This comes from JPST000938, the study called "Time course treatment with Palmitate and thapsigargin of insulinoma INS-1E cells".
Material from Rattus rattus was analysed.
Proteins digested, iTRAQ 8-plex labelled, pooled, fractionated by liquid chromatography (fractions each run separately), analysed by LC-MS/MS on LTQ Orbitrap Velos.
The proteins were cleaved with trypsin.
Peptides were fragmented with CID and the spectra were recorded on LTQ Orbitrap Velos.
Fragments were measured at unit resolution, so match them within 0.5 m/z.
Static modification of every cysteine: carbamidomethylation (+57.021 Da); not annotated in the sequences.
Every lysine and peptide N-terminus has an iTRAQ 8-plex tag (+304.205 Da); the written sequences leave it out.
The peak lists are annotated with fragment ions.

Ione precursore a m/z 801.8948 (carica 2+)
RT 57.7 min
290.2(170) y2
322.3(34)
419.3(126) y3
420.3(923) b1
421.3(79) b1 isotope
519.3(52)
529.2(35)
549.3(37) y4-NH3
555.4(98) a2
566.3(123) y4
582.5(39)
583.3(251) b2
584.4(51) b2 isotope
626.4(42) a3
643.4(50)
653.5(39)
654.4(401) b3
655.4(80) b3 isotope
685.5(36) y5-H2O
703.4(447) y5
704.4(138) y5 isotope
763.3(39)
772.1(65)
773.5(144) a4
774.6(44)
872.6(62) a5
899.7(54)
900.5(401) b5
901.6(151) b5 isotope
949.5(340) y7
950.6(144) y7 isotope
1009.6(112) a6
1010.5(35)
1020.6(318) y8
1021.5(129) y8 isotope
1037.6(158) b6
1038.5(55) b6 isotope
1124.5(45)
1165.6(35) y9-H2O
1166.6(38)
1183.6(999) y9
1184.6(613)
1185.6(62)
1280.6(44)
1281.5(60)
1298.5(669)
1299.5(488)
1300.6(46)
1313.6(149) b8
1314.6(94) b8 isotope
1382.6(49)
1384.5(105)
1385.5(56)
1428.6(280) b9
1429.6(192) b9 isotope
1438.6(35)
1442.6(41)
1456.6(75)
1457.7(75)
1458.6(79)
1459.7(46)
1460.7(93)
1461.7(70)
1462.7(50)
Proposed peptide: DYAFVHFEDR
Est. probability: 99%
Formula: C67[13C]7H103N18[15N]O21
Calculated monoisotopic mass: 1601.7781 Da
Explained intensity: 67%
Observed mass: 1601.775 Da